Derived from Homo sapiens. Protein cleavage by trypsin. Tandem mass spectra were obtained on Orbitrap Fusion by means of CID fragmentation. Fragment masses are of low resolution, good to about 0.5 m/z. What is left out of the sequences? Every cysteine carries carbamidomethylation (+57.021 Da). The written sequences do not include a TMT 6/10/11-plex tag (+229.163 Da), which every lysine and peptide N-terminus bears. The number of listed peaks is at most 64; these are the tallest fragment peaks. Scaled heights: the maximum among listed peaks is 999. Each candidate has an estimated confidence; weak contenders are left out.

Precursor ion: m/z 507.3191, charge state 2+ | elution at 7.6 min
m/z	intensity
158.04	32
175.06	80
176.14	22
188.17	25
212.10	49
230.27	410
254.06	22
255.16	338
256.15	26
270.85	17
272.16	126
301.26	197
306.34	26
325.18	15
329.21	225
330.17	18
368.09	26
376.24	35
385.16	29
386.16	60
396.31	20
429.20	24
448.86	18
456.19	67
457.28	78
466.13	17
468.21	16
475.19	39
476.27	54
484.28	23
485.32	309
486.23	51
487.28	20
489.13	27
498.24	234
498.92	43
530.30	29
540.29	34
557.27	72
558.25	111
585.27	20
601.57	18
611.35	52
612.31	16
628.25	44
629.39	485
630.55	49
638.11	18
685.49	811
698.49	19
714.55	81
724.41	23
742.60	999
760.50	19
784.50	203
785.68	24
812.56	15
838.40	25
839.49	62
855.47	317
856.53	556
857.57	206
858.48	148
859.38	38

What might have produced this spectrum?
VGATALPR
Est. probability: 0.99

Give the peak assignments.
y1-NH3+: 158.04
y1+: 175.06
y2-H2O+: 254.06
y2-NH3+: 255.16
y2+: 272.16
a1+: 301.26
b1+: 329.21
y3+: 385.16
b2+: 386.16
a3+: 429.20
y4+: 456.19
b3+: 457.28
precursor-H2O++: 498.24
a4+: 530.30
y5+: 557.27
b4+: 558.25
b5+: 629.39
b5+ isotope: 630.55
y7+: 685.49
b6-H2O+: 724.41
b6+: 742.60
b7+: 839.49

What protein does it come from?
T-complex protein 1 subunit theta (CCT8, P50990), residues 328 to 335.

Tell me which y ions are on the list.
y1, y2, y3, y4, y5 and y7.